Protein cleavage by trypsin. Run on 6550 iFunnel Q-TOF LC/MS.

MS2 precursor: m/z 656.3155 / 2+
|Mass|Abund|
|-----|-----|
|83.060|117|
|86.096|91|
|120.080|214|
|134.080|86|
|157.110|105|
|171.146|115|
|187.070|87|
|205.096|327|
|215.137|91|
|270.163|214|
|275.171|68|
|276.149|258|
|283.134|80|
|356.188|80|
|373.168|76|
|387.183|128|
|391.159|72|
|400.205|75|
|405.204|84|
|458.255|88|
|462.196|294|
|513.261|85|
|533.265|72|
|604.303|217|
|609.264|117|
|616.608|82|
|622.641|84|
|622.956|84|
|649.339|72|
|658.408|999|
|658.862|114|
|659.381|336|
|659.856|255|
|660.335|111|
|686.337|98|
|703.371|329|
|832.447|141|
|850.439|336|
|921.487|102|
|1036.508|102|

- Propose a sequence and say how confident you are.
  FGADAFVAQETR
Probability: 0.99

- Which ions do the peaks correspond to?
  {"Imm-F": 120.08, "b(2)": 205.10, "b(4)": 391.16, "y(3)": 405.20, "b(5)": 462.20, "y(4)": 533.27, "y(5)": 604.30, "b(6)": 609.26, "y(6)-NH3": 686.34, "y(6)": 703.37, "y(7)": 850.44, "y(9)": 1036.51}